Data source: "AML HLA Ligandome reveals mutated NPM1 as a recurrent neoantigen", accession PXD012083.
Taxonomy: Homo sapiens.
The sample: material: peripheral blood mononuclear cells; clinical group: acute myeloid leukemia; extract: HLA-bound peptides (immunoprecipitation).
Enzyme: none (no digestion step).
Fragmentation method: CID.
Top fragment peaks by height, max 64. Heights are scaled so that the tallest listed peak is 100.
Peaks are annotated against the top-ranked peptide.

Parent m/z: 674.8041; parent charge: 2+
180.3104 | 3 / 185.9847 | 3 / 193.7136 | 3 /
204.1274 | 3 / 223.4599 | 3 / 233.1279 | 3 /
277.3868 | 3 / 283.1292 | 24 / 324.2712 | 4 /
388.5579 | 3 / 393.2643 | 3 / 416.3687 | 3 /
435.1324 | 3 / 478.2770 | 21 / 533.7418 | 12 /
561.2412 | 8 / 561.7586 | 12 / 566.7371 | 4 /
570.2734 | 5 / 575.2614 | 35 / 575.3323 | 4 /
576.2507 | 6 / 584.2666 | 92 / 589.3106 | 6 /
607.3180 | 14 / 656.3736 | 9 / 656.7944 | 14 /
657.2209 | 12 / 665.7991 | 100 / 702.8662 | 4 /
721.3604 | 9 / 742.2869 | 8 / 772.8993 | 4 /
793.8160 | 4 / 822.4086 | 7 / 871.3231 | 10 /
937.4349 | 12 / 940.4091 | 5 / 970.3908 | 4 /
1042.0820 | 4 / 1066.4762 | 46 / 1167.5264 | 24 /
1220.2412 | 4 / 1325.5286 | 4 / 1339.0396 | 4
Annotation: y2 +TY 283.13; y6 742.29; y7 +E 871.32; y8 +V 970.39; b4 478.28; b5 +E 607.32; b6 +N 721.36; b7 +T 822.41; b8 +D 937.43; b9 +E 1066.48; b9++ 533.74; b10 +T 1167.53; b10++ 584.27; b5-H2O 589.31; b10-H2O++ 575.26; p-H2O++ 665.80
Putative peptide: HQLVENTDETY
ID confidence: very strong, 99%
Modified residues: none; Elemental formula: C57H85N15O23; Backbone bonds with an ion: 8 of 10; Precursor neutral mass: 1347.594 Da